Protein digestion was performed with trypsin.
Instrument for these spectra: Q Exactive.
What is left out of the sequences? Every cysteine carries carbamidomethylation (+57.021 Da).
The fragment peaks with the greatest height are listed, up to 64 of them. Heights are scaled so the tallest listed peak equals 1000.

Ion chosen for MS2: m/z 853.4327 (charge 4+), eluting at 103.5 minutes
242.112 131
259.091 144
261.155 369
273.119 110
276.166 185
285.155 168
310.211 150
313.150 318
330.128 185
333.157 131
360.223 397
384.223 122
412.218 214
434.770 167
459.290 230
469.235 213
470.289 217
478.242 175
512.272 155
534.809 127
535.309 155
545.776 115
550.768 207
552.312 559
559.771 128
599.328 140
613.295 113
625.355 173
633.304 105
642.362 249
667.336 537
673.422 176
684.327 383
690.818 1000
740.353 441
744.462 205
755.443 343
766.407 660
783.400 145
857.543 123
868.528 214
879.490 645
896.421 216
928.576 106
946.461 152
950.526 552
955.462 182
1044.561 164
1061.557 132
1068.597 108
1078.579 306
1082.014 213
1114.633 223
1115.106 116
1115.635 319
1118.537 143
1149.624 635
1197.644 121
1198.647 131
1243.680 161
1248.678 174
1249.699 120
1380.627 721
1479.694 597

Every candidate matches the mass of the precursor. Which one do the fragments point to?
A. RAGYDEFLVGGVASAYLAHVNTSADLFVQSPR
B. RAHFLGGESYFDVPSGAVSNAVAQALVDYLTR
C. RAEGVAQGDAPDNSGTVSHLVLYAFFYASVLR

The answer is B, RAHFLGGESYFDVPSGAVSNAVAQALVDYLTR.

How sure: very high, 99%
Peak identities: b12^2+ (690.818); b12 (1380.627); y6 (766.407); y7 (879.490); y10 (1149.624); b13 (1479.694); y4 (552.312); y8 (950.526); y5 (667.336); b13^2+ (740.353); int PSGA (313.150); y9 (1078.579); b17^2+ (896.421); int PSGAV (412.218); b9-H2O^2+ (469.235); b21^2+ (1082.014); b10-H2O^2+ (550.768); y2 (276.166); b9^2+ (478.242); b5 (625.355); int NAV (285.155); b4 (512.272); b10 (1118.537); y9-NH3 (1061.557); int PSG (242.112); b10^2+ (559.771); int AQAL (384.223); int SNA (273.119); b11^2+ (633.304)